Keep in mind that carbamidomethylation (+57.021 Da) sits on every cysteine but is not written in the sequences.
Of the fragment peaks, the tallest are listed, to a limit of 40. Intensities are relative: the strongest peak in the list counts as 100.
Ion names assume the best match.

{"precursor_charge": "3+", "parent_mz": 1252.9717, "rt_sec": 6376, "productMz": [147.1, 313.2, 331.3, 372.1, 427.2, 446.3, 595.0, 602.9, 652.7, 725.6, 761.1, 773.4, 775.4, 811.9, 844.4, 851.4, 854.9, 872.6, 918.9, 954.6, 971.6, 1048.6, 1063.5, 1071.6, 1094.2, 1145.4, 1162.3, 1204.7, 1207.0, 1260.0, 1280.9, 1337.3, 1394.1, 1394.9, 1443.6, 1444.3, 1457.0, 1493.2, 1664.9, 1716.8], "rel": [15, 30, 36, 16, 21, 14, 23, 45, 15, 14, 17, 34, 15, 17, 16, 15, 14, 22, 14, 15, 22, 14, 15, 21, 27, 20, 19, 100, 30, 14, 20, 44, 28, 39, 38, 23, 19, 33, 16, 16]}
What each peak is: 147.1 (y1); 313.2 (b3-18); 331.3 (b3); 427.2 (b4-17); 602.9 (y11(2+)); 652.7 (y12(2+)); 773.4 (b7); 844.4 (a8); 872.6 (b8); 954.6 (b9-17); 971.6 (b9); 1094.2 (y19(2+)); 1204.7 (y11); 1337.3 (y24(2+)); 1394.1 (y25(2+)); 1443.6 (y26(2+)); 1493.2 (y27(2+))
Top candidate: ESNLDDVVVINLASTERWPDLSVPVLNSAEAFEK, probability 0.90
PTMs: none; Formula: C166H262N42O57; Monoisotopic mass: 3755.8894 Da; Matched intensity: 56%; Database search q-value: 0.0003; Protein match: Inositol-3-phosphate synthase (BK022_13930, A0A1S1P4I2); Protein's organism: Methylorubrum extorquens; Precursor neutral mass: 3755.893 Da; Order taken from the database: E1-N3, L4-V7, N11-T15, E16-S22, P24-E33

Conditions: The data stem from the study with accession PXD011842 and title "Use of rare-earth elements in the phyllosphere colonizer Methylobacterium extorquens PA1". Taxonomy: Methylorubrum extorquens PA1. Protein digestion was performed with trypsin. Data were collected with HCD fragmentation on Orbitrap Fusion. Fragment tolerance: 0.5 m/z.